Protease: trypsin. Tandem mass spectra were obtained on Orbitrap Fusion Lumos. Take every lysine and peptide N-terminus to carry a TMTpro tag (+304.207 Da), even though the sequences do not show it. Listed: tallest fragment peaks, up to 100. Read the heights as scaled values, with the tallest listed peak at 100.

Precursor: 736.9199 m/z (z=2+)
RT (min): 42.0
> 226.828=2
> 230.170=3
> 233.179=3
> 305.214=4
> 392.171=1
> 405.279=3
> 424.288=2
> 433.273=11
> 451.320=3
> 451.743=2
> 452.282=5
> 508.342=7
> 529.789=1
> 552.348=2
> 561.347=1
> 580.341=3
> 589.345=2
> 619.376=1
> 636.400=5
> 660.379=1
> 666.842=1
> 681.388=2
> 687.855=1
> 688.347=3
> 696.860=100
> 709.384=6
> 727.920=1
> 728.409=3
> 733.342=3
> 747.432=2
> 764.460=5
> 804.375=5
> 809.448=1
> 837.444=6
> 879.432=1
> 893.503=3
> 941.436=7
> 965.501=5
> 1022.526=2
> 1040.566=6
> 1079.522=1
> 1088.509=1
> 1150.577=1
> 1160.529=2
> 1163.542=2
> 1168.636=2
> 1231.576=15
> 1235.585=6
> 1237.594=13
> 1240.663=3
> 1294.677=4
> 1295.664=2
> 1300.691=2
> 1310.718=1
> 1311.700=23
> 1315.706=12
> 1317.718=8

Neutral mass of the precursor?
By the relation M = (m/z − 1.00728) × 2, M is 1471.825 Da.

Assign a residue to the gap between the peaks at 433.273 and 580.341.
The match is phenylalanine (F): gap 147.068, residue mass 147.068.

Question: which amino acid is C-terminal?
Lysine (K).

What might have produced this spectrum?
QFEQQGK
Reliability: 99%

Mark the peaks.
whole tag 305.21
a1 405.28
b1 433.27
y1 451.32
y2 508.34
a2 552.35
b2 580.34
y3-NH3 619.38
y3 636.40
a3 681.39
b3 709.38
p-H2O++ 727.92
p-NH3++ 728.41
y4-NH3 747.43
y4 764.46
a4 809.45
b4 837.44
y5 893.50
b5 965.50
b6 1022.53
y6 1040.57

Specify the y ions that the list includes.
y1, y2, y3, y4, y5 and y6.

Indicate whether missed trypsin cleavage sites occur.
It has none.